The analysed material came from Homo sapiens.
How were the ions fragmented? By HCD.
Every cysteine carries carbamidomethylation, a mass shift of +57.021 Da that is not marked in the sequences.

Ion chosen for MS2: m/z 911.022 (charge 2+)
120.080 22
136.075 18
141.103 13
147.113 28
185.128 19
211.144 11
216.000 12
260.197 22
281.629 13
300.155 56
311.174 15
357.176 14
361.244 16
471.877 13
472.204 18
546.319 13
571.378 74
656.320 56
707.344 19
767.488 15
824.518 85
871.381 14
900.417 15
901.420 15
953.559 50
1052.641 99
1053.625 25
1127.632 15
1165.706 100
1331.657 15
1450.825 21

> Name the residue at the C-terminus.
K, lysine.

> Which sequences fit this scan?
ALDAN(deam)GIIVEGPVPITIK, very strong, 99%

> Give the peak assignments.
y1 147.113, b2 185.128, internal PI 211.144, y2 260.197, b3 300.155, internal AN(deam)GI 357.176, y3 361.244, y5 571.378, b7 656.320, y7 767.488, y8 824.518, y9 953.559, y10 1052.641, y11 1165.706, y14 1450.825

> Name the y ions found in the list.
y1, y2, y3, y5, y7, y8, y9, y10, y11 and y14.

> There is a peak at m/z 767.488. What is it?
Ion: y7. m/z: 767.488. Corresponds to the last 7 residues (PVPITIK), charge 1+.

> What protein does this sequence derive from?
Cadherin-17 (CDH17, Q12864), residues 98 to 115.

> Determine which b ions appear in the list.
b2, b3 and b7.